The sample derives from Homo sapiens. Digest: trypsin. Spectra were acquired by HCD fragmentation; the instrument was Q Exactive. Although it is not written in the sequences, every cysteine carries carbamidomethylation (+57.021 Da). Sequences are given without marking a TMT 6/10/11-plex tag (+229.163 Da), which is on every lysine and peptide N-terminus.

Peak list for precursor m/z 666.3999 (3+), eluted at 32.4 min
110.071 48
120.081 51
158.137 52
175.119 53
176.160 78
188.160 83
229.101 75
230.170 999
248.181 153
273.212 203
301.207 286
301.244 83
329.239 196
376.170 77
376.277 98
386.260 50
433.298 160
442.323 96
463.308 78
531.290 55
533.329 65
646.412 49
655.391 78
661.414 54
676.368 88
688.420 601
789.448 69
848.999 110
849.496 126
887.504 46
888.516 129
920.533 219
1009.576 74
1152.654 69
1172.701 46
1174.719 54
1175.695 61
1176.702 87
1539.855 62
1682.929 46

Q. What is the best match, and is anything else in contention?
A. APMFIYKPQSK, 0.99

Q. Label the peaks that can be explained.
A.
230.170 → whole tag
688.420 → y4
301.207 → b1
273.212 → a1
849.496 → y10++ iso1
848.999 → y10++
376.277 → y1
676.368 → b4
655.391 → b7++
463.308 → y2
376.170 → int. PMF
1009.576 → int. PMFIYK
789.448 → b5
661.414 → y7++
120.081 → F immonium

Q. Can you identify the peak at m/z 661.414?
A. That peak, m/z 661.414, is y7++: the last 7 residues (IYKPQSK), charge 2+.

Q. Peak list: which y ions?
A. y1, y2, y4, y7 and y10.

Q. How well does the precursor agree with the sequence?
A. Theoretical m/z = 666.4002, thus error = -0.5 ppm.

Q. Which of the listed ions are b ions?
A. b1, b4, b5 and b7.